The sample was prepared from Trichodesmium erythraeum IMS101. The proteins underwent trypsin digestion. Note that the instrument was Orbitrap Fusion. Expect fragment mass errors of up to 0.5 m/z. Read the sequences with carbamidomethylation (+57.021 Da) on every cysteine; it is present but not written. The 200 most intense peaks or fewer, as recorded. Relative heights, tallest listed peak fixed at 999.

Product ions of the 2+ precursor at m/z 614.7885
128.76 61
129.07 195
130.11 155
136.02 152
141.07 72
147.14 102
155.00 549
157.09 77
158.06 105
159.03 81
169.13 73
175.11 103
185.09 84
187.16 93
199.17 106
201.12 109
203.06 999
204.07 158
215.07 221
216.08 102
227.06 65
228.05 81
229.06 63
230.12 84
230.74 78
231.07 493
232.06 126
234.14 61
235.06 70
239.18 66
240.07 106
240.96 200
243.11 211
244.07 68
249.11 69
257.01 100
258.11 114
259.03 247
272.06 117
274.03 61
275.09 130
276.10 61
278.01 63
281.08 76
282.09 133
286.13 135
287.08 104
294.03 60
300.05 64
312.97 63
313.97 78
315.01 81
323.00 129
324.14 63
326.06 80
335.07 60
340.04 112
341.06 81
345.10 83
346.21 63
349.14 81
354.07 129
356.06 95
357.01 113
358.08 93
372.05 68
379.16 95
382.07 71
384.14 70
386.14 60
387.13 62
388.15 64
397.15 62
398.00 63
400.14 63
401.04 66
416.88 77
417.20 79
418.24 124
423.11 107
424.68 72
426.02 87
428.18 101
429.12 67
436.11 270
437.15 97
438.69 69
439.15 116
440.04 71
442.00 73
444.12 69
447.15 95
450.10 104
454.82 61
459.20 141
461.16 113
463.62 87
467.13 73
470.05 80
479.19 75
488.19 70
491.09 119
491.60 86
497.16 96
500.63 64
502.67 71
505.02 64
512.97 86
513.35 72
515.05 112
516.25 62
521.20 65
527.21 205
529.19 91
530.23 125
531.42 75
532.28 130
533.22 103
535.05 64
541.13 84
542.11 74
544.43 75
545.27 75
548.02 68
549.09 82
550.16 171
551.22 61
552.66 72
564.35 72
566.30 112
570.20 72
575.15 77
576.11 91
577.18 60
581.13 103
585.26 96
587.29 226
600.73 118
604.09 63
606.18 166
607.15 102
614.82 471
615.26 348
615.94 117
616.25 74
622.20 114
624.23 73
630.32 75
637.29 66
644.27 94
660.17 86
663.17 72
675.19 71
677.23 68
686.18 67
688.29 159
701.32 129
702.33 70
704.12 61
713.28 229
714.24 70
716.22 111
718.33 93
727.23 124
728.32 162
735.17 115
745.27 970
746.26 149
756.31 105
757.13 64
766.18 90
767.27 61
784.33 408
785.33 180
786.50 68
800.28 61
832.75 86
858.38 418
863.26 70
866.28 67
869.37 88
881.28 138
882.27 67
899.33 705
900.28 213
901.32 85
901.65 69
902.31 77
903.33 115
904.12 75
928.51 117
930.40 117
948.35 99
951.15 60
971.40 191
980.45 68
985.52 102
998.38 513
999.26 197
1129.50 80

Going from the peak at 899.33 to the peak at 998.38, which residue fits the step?
Between the peaks lies a gap of 99.05, matching valine (V), for which the residue mass is 99.07.

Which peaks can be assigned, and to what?
147.14 → y1+ +K
278.01 → y2+ +M
379.16 → y3+ +T
436.11 → y4+ +G
550.16 → y5+ +N
713.28 → y6+ +Y
784.33 → y7+ +A
899.33 → y8+ +D
998.38 → y9+ +V
1129.50 → y10+ +M
231.07 → b2+ +VM
129.07 → y1-H2O+
881.28 → y8-H2O+
980.45 → y9-H2O+
203.06 → a2+
417.20 → a4+
136.02 → imm. Y
437.15 → y4+ iso1
551.22 → y5+ iso1
714.24 → y6+ iso1
785.33 → y7+ iso1
900.28 → y8+ iso1
999.26 → y9+ iso1

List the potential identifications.
VMVDAYNGTMK [0.99]

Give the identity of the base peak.
The peak at m/z 203.06 is assigned to a2+, which represents the first 2 residues (VM), charge 1+, minus CO.

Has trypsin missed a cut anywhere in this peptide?
Missed sites: 0.